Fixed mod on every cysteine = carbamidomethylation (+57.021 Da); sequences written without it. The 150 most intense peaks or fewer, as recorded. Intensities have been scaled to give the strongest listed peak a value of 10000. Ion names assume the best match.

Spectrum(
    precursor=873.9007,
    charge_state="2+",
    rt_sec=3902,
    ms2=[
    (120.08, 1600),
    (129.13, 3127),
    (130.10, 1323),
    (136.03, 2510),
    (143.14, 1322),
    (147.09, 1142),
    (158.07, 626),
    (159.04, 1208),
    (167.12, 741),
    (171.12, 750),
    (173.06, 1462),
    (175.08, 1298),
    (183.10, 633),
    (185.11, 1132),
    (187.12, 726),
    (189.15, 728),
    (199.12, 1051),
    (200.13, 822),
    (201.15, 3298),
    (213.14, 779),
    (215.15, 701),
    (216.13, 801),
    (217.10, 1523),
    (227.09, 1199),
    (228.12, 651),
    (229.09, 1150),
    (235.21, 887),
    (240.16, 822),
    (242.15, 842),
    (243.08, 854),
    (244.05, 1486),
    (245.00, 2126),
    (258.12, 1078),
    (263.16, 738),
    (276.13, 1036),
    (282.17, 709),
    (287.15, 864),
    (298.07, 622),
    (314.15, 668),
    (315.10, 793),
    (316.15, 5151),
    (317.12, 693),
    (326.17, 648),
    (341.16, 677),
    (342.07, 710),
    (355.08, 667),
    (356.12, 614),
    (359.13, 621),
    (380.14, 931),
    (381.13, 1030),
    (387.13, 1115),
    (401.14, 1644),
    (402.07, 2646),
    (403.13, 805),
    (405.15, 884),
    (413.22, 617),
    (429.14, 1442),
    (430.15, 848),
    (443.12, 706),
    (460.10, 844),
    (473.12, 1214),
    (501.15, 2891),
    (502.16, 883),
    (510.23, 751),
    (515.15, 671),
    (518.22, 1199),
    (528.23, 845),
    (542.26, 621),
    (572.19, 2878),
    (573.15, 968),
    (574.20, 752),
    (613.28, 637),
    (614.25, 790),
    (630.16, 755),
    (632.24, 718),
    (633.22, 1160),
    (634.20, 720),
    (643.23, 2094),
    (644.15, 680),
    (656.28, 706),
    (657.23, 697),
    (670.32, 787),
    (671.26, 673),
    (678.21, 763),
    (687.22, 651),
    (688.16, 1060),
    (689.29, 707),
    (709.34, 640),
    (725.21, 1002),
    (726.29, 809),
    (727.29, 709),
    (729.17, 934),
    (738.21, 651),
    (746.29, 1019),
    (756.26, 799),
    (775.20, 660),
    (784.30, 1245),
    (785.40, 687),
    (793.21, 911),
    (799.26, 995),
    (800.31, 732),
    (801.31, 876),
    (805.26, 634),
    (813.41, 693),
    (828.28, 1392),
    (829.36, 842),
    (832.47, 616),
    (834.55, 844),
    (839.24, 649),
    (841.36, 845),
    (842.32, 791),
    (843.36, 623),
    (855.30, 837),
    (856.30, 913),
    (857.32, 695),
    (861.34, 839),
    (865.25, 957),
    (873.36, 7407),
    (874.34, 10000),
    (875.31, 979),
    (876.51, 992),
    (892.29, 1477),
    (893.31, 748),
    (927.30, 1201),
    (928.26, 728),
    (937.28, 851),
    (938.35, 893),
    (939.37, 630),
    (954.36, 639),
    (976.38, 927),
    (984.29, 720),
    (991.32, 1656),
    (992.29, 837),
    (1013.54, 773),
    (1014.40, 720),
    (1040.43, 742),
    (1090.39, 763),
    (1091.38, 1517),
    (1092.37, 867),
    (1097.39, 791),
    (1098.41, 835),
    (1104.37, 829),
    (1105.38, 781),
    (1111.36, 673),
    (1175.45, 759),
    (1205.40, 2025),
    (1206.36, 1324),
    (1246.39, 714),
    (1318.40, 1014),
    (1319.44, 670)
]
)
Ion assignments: 147.09 y1 +K, 276.13 y2 +E, 405.15 y3 +E, 518.22 y4 +I, 633.22 y5 +D, 746.29 y6 +I, 861.34 y7 +D, 976.38 y8 +D, 1091.38 y9 +D, 1205.40 y10 +N, 201.15 b2 +AE, 316.15 b3 +D, 429.14 b4 +I, 542.26 b5 +L, 656.28 b6 +N, 129.13 y1-H2O, 183.10 b2-H2O, 298.07 b3-H2O, 984.29 b9-NH3, 1097.39 b10-NH3, 173.06 a2, 401.14 a4, 1092.37 y9 isotope, 1206.36 y10 isotope
Putative IDs: {"AEDILNDDDIDIEEK": "near certain, 99%"}
Elemental formula: C72H115N17O33 | Calculated monoisotopic mass: 1745.7843 Da | Matched intensity: 20% | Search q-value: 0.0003 | Order not shown by the fragments: A1-E2

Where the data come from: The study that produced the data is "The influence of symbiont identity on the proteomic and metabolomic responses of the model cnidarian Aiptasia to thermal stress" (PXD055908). The sample was prepared from Exaiptasia diaphana. The digestion used trypsin. The measurements used Orbitrap Fusion Lumos as the mass spectrometer and HCD for fragmentation. Fragments were measured at unit resolution, so match them within 0.5 m/z.